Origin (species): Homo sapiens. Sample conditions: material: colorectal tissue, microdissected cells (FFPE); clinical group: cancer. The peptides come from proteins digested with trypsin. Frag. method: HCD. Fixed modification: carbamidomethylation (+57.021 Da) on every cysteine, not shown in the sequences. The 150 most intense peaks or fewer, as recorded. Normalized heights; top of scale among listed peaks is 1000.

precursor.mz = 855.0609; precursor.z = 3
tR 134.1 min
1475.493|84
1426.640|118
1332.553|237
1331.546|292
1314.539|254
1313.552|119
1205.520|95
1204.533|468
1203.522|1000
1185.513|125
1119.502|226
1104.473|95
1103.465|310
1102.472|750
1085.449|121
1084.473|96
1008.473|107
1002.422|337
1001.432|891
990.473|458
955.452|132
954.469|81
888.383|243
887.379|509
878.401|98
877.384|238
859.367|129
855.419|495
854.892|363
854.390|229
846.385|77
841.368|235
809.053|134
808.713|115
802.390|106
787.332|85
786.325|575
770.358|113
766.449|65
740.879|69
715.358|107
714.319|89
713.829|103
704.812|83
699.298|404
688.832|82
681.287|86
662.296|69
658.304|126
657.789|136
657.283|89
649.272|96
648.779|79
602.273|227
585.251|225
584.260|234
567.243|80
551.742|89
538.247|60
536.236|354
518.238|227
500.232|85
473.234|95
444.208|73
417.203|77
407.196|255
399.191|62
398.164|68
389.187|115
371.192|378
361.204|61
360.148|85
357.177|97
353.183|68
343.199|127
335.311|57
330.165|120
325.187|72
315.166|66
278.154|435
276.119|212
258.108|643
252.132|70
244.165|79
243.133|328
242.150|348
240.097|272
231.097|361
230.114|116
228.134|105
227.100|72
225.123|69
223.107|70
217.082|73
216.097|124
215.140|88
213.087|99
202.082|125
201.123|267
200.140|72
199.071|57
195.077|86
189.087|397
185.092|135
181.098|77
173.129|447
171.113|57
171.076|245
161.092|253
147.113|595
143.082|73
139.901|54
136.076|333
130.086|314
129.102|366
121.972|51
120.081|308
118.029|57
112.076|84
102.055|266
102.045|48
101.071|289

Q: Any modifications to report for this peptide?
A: No, nothing to report.

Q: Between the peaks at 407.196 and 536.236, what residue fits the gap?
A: The two peaks differ by 129.040; this matches glutamate (E), residue mass 129.043.

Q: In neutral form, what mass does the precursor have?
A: Computed: 2562.161 Da. Method: (m/z − 1.00728) × 3.

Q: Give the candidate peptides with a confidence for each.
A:
1. TSSLESASNIELQTTNTSYEEMK	almost certain

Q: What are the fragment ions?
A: 101.071 immonium Q, 102.055 immonium E, 129.102 y1-H2O+, 130.086 y1-NH3+, 136.076 immonium Y, 147.113 y1+, 161.092 a2+, 171.076 b2-H2O+, 173.129 internal SL-CO, 189.087 b2+, 199.071 internal ES-H2O, 200.140 internal NI-CO, 201.123 internal SL, 202.082 internal SN, 215.140 internal LE-CO, 216.097 internal TN, 217.082 internal ES, 225.123 internal LE-H2O, 228.134 internal NI, 230.114 internal QT, 242.150 internal LQ, 243.133 internal LE, 258.108 b3-H2O+, 276.119 b3+, 278.154 y2+, 315.166 internal SNI, 325.187 internal LQT-H2O, 330.165 internal SLE, 343.199 internal LQT, 357.177 internal NIE, 360.148 internal SASN, 371.192 b4-H2O+, 389.187 y3-H2O+, 407.196 y3+, 444.208 internal SNIE, 500.232 b5-H2O+, 518.238 b5+, 536.236 y4+, 551.742 y9++, 602.273 y10++, 657.283 y11-H2O++, 657.789 y11-NH3++, 658.304 b7-H2O+, 681.287 y5-H2O+, 699.298 y5+, 713.829 y12-H2O++, 714.319 y12-NH3++, 786.325 y6+, 787.332 y6+ isotope, 859.367 b9-H2O+, 877.384 b9+, 887.379 y7+, 888.383 y7+ isotope, 990.473 b10+, 1001.432 y8+, 1084.473 y9-H2O+, 1085.449 y9-NH3+, 1102.472 y9+, 1119.502 b11+, 1185.513 y10-H2O+, 1203.522 y10+, 1204.533 y10+ isotope, 1313.552 y11-H2O+, 1314.539 y11-NH3+, 1426.640 y12-H2O+

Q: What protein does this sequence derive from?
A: Lipopolysaccharide-responsive and beige-like anchor protein (LRBA, P50851), residues 998 to 1020.